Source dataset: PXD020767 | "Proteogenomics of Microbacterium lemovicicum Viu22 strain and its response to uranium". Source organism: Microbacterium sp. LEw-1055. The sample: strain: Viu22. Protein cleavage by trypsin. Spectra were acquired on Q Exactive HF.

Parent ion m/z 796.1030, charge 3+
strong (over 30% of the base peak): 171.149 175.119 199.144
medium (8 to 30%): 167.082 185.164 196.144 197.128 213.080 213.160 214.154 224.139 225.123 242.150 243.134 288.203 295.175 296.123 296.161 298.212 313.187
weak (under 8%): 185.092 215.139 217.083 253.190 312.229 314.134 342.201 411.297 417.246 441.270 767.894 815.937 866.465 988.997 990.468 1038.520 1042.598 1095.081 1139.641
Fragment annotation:
  175.119 y1
  815.937 y16^2
  866.465 y17^2
  199.144 b2
  298.212 b3
  411.297 b4
  1139.641 y11-NH3
  171.149 a2
  185.164 int. VL-CO
  213.160 int. VL
  215.139 int. LE-CO
  217.083 int. DT
  225.123 int. LE-H2O
  242.150 int. AAV
  243.134 int. LE
  312.229 int. VVL
  342.201 int. VLE
  441.270 int. VVLE
Top hit: VVVLEDTSTTGQSALAAVEALRR
Probability: 90%
Alternatives: n/a
Calculated mass: 2385.2864 Da
Precursor mass error: +0.3 ppm
Cleavages seen: 6 of 22
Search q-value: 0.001
Neutral mass: 2385.287 Da
Order not shown by the fragments: E5-D6, S8-R22